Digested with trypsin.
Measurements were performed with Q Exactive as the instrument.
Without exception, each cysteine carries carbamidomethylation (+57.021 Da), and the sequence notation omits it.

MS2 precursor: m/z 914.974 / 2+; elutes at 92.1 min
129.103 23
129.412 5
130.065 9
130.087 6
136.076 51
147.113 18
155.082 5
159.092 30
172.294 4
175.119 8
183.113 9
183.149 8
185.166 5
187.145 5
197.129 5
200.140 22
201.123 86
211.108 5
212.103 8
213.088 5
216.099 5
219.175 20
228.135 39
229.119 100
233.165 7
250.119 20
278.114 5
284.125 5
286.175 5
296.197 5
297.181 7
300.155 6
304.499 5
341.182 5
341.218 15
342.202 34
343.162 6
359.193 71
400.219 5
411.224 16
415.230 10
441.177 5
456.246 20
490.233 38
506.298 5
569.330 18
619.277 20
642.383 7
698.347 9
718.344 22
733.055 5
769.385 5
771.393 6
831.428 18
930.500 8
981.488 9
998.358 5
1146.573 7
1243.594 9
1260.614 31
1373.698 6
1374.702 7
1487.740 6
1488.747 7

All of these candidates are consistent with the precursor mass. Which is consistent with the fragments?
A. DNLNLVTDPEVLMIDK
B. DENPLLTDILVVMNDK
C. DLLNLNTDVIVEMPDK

(C)
Count of matched b and y ions: 2 for A, 1 for B and 15 for C.

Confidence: confident, 99%
Fragment matches: 147.113 = y1, 359.193 = y3, 490.233 = y4, 619.277 = y5, 718.344 = y6, 831.428 = y7, 930.500 = y8, 1146.573 = y10, 1260.614 = y11, 1373.698 = y12, 1487.740 = y13, 229.119 = b2, 342.202 = b3, 456.246 = b4, 569.330 = b5, 129.103 = y1-H2O, 130.087 = y1-NH3, 341.182 = y3-H2O, 1243.594 = y11-NH3, 211.108 = b2-H2O, 981.488 = b9-NH3, 201.123 = a2, 200.140 = internal LN-CO, 213.088 = internal PD, 216.099 = internal NT, 228.135 = internal LN, 341.218 = internal LLN, 1374.702 = y12 M+1, 1488.747 = y13 M+1